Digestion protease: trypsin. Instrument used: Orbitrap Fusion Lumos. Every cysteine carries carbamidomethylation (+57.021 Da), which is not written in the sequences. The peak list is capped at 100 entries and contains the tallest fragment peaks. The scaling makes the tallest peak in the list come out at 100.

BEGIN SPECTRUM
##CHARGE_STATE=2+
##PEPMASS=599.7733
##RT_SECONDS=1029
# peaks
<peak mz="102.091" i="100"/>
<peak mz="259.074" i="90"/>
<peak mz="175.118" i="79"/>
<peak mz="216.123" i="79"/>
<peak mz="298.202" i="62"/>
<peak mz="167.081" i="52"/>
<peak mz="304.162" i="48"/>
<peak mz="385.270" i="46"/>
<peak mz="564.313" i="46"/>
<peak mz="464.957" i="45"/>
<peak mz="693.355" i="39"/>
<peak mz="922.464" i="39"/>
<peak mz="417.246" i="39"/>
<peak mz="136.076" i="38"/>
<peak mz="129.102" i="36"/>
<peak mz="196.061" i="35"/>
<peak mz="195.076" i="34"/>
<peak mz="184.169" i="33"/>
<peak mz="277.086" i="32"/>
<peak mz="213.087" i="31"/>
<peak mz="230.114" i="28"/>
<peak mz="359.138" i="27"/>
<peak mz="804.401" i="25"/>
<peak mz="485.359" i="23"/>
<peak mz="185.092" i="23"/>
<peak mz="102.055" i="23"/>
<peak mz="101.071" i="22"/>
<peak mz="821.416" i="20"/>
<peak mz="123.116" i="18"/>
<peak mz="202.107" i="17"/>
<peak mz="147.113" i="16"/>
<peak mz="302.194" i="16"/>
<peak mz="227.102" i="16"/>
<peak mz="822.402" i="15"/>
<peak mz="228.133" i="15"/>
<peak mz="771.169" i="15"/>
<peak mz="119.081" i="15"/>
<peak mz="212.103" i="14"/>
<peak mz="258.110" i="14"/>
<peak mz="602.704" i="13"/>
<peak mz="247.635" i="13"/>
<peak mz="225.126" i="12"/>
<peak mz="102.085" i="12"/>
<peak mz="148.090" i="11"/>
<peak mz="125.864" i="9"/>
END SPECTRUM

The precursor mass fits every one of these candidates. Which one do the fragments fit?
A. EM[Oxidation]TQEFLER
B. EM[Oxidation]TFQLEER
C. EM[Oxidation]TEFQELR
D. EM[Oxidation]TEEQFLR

Choice A, EM[Oxidation]TQEFLER.

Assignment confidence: firm
Marked peaks: Q immonium at 101.071; a1 at 102.055; y1 at 175.118; b2-CH4SO at 213.087; b2-H2O at 259.074; b2 at 277.086; y2 at 304.162; y3 at 417.246; y4 at 564.313; y5 at 693.355; y6 at 821.416; y7 at 922.464